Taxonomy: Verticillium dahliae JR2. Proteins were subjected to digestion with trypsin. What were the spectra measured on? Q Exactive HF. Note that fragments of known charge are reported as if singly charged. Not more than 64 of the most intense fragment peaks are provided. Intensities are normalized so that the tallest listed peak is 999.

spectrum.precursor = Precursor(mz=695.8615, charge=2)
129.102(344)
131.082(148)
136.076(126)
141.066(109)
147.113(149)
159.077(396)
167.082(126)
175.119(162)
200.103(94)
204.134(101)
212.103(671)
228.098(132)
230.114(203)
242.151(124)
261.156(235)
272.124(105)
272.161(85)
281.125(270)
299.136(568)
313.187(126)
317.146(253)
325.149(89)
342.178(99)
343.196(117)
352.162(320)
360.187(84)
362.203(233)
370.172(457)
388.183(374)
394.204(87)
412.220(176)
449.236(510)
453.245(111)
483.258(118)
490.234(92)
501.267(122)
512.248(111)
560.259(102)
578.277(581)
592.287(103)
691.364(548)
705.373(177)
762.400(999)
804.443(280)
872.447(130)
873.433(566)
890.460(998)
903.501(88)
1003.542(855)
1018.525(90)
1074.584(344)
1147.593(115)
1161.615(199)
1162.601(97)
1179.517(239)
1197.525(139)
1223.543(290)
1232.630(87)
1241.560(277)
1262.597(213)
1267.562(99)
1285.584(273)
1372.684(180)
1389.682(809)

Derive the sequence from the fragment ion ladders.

The 2+ precursor at m/z 695.8615 corresponds to a neutral mass of 1389.708 Da.

From the C-terminus, the y series, with water plus one proton (19.018) as its origin:
y1 147.113: +128.095 = K
y2 204.134: +57.021 = G
y3 261.156: +57.022 = G
y4 362.203: +101.047 = T
y5 449.236: +87.033 = S
y6 578.277: +129.041 = E
y7 691.364: +113.087 = L/I
y8 762.400: +71.036 = A
y9 890.460: +128.060 = Q
y10 1003.542: +113.082 = L/I
y11 1074.584: +71.042 = A
y12 1161.615: +87.031 = S
Difference between MH+ and the last y ion: 229.10 = tentatively Q + T, order unknown

From the N-terminus, the b series, with one proton (1.007) as its origin:
b2 159.077: +158.070 = tentatively A + S, or G + T, order unknown
b3 230.114: +71.037 = A
b4 317.146: +87.032 = S
b5 388.183: +71.037 = A
b6 501.267: +113.084 = L/I

Putting the steps together: [158.070]ASALQALESTGGK. This is not a full sequence. Each L may be isoleucine.

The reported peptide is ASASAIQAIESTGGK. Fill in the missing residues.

AS weighs 158.069, for the gap of 158.070.
Peptide mass: 1389.710 Da (calculated).

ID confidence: firm
Peak annotations: y1 +K at 147.113, y2 +G at 204.134, y3 +G at 261.156, y4 +T at 362.203, y5 +S at 449.236, y6 +E at 578.277, y7 +I at 691.364, y8 +A at 762.400, y9 +Q at 890.460, y10 +I at 1003.542, y11 +A at 1074.584, y12 +S at 1161.615, b2 +AS at 159.077, b3 +A at 230.114, b4 +S at 317.146, b5 +A at 388.183, b6 +I at 501.267, y1-H2O at 129.102, y9-H2O at 872.447, y9-NH3 at 873.433, b2-H2O at 141.066, b3-H2O at 212.103, b4-H2O at 299.136, b5-H2O at 370.172, b6-H2O at 483.258, a2 at 131.082, a5 at 360.187, int. QA at 200.103, int. IQ at 242.151, int. SAI at 272.161, int. AIQ at 313.187, int. ASAI at 343.196